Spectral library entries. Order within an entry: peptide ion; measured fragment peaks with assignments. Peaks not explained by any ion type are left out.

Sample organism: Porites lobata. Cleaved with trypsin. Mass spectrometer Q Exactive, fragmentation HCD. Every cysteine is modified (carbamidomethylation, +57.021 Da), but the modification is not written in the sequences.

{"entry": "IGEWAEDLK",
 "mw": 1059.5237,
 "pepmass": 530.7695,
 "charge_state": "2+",
 "Mz": [84.045, 84.081, 86.097, 102.055, 129.102, 130.086, 143.118, 147.113, 159.076, 159.092, 171.113, 187.071, 260.197, 300.155, 375.223, 504.266, 575.303, 761.384, 890.429, 947.447],
 "h": [30, 29, 999, 69, 105, 59, 49, 87, 51, 53, 126, 61, 86, 41, 36, 28, 76, 61, 22, 107],
 "ann": ["immonium E-H2O", "immonium K-NH3", "immonium L/I", "immonium E", "y1-H2O", "y1-NH3", "a2", "y1", "int GE-CO", "immonium W", "b2", "int GE", "y2", "b3", "y3", "y4", "y5", "y6", "y7", "y8"]}
Conf.: 99%

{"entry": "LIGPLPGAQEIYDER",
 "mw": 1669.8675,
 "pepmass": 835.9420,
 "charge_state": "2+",
 "Mz": [127.087, 136.076, 155.081, 175.119, 183.149, 199.181, 211.144, 226.118, 227.175, 268.165, 284.197, 304.161, 353.254, 354.178, 381.249, 466.339, 494.334, 582.251, 589.278, 596.304, 645.819, 695.337, 722.856, 723.357, 824.377, 952.437, 1023.476, 1080.493, 1177.548, 1290.623, 1444.708],
 "h": [131, 35, 380, 77, 126, 252, 58, 38, 77, 236, 41, 505, 190, 39, 170, 143, 62, 93, 989, 38, 40, 75, 80, 81, 66, 70, 56, 135, 999, 40, 135],
 "ann": ["int GP-CO", "immonium Y", "int GP", "y1", "int PL-CO", "a2", "int PL", "int PGA", "b2", "int IGP", "b3", "y2", "a4", "int PGAQ", "b4", "a5", "b5", "y4", "y10++", "int PGAQEI", "y11++", "y5", "y13++", "y13++ isotope", "y6", "y7", "y8", "y9", "y10", "y11", "y13"]}
Conf.: 99%